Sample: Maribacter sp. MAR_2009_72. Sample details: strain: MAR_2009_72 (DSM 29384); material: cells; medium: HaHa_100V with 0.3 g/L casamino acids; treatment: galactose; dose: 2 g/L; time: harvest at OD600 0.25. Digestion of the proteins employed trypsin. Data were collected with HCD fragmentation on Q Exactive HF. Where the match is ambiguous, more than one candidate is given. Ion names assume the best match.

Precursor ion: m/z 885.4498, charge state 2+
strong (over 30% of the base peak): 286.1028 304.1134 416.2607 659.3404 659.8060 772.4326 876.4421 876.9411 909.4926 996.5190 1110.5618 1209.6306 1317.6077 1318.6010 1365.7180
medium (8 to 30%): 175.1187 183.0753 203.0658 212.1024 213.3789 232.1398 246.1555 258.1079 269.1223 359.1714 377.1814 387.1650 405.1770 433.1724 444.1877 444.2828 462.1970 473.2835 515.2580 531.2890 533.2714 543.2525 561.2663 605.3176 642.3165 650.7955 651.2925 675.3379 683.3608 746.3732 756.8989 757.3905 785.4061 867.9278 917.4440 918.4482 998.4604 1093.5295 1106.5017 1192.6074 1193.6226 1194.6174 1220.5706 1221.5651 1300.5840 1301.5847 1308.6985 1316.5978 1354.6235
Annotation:
y1+ +R: 175.12
y2+ +A: 246.16
y4+ +GI: 416.26
y5+ +D: 531.29
y6+ +Q: 659.34
y7+ +I: 772.43
y8+ +H: 909.49
y9+ +S: 996.52
y10+ +N: 1110.56
y11+ +V: 1209.63
y11++: 605.32
y12+ +V: 1308.70
y13+ +G: 1365.72
y13++: 683.36
y14++ +F: 756.90
y15++ +G: 785.41
b3+ +EAG: 258.11
b4+ +F: 405.18
b5+ +G: 462.20
b6+ +V: 561.27
b10+: 998.46
b13+ +IQD: 1354.62
y11-NH3+: 1192.61
b2-H2O+: 183.08
b4-H2O+: 387.17
b5-H2O+: 444.19
b6-H2O+: 543.25
b7-H2O+: 642.32
b11-H2O+: 1093.53
a4+: 377.18
a6+: 533.27
p-H2O++: 876.44
p-NH3++: 876.94
Top hit: EAGFGVVNSHIQDGIAR
ID confidence: 99%
Matched intensity: 60%
Bonds covered: 14 of 16
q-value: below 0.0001
Observed mass: 1768.885 Da
Stretches of unproven order: E1-A2, G14-I15